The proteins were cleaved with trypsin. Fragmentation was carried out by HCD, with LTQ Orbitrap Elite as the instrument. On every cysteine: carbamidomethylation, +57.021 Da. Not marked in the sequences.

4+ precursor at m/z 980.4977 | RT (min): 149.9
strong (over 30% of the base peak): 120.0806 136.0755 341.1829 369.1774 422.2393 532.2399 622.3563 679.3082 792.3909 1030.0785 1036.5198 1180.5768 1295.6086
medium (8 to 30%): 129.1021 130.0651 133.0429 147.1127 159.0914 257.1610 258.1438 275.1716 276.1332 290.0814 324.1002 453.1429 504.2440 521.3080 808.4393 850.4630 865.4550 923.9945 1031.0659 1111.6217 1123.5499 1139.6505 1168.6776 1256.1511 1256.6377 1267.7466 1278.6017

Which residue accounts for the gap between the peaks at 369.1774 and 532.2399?
The two peaks differ by 163.0625; this matches tyrosine (Y), residue mass 163.0633.

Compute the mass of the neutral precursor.
It comes to 3917.962 Da, via (m/z − 1.00728) × 4.

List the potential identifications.
[Gln->pyro-Glu]-QSGLYFIKPLKANQQFLVYCEIDGSGNGWTVFQK
Match probability: 99%

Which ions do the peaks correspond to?
147.1127 y1, 275.1716 y2, 422.2393 y3, 521.3080 y4, 622.3563 y5, 808.4393 y6, 865.4550 y7, 1036.5198 y9, 1123.5499 y10, 1180.5768 y11, 1295.6086 y12, 369.1774 b4, 532.2399 b5, 679.3082 b6, 792.3909 b7, 850.4630 b15^2+, 923.9945 b16^2+, 1030.0785 b18^2+, 1256.1511 b21^2+, 129.1021 y1-H2O, 257.1610 y2-H2O, 258.1438 y2-NH3, 341.1829 a4, 504.2440 a5, 276.1332 internal QF, 290.0814 internal CE, 324.1002 internal YC, 453.1429 internal YCE, 120.0806 F immonium, 133.0429 C(cam) immonium, 136.0755 Y immonium, 159.0914 W immonium

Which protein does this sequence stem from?
Fibrinogen gamma chain (FGG, P02679), residues 189 to 222.

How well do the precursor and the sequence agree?
Against the calculated m/z of 980.4935, the error is +4.2 ppm.